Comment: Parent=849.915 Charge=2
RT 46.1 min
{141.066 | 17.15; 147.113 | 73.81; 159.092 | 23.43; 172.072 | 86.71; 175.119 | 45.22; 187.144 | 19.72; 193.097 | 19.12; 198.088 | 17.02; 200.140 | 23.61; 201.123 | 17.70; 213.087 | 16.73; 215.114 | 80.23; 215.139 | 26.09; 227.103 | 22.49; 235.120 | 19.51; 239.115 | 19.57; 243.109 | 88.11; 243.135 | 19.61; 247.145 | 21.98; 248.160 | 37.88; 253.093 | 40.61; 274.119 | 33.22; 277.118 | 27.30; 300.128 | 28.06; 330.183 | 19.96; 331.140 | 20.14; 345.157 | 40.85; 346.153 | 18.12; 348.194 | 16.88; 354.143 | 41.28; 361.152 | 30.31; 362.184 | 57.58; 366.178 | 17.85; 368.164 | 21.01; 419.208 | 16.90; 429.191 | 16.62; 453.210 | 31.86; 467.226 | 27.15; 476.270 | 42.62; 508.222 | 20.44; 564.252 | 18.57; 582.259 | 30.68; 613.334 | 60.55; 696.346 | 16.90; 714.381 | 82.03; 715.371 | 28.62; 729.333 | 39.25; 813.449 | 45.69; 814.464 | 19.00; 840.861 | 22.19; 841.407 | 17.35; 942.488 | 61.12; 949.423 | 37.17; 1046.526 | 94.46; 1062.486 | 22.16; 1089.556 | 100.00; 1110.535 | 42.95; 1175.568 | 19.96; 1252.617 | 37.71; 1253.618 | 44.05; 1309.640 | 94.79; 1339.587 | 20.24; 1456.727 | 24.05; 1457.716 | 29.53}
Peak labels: nothing assigned
Peptide: no reliable match
Neutral mass: 1697.815 Da

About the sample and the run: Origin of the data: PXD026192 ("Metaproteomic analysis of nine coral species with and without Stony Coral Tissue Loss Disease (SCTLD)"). Recorded for this sample: organism: Pseudodiploria strigosa; material: coral nubbin (tissue with skeleton). Cleavage enzyme: trypsin. Spectra from Orbitrap Fusion Lumos.